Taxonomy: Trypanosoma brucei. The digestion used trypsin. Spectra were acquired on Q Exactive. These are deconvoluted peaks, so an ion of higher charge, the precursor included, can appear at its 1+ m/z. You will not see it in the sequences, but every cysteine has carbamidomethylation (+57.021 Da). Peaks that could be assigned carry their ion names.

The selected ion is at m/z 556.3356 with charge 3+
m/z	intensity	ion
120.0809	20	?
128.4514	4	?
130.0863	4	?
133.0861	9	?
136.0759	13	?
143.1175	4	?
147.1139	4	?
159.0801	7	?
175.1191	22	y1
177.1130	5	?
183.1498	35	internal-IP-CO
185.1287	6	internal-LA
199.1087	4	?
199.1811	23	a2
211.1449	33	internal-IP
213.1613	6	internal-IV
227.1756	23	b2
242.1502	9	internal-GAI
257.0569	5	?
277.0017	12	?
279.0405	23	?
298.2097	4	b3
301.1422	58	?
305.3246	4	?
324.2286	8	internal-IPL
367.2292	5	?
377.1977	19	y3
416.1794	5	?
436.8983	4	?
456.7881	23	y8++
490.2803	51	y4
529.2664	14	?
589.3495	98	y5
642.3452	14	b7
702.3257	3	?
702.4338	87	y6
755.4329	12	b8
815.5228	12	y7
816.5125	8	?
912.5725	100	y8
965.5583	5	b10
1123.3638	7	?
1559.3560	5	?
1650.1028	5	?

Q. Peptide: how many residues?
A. It has 16 residues.

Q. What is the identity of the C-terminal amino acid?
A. The residue is arginine (R).

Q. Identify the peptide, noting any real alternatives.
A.
1. LLAESGAIPLIVLAMR, probability 0.99

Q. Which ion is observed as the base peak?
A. The peak at m/z 912.5725 belongs to y8, i.e. the last 8 residues (PLIVLAMR), charge 1+.

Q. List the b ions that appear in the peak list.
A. b2, b3, b7, b8 and b10.

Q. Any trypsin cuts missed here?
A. Count: 0.